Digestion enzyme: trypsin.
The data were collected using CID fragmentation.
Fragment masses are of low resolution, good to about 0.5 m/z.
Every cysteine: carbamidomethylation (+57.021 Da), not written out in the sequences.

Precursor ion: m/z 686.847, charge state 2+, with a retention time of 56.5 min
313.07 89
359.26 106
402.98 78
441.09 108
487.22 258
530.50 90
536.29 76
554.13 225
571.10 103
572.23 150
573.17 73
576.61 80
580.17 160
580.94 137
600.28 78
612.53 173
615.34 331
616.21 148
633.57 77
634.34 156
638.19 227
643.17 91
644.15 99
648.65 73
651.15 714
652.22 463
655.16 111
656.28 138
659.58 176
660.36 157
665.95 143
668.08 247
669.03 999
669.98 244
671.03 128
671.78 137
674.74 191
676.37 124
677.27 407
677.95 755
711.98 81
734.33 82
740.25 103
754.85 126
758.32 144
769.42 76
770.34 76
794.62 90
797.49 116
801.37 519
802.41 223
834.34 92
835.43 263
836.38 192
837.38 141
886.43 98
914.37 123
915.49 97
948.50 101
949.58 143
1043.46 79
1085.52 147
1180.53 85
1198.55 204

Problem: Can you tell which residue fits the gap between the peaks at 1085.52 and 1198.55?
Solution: Observed difference: 113.03. Matching residue: leucine or isoleucine (L/I). Residue mass: 113.08.

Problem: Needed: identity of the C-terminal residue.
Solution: R (arginine).

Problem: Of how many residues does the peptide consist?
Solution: The peptide is 11 residues long.

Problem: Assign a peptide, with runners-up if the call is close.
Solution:
1. EAEELWQQAIR 99%

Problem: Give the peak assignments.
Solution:
m/z 359.26: y3
m/z 441.09: b4-H2O
m/z 487.22: y4
m/z 554.13: b5-H2O
m/z 572.23: b5
m/z 573.17: b5 13C
m/z 615.34: y5
m/z 616.21: y5 13C
m/z 677.95: prec-H2O++
m/z 740.25: b6-H2O
m/z 758.32: b6
m/z 801.37: y6
m/z 802.41: y6 13C
m/z 886.43: b7
m/z 914.37: y7
m/z 1043.46: y8
m/z 1085.52: b9
m/z 1180.53: b10-H2O
m/z 1198.55: b10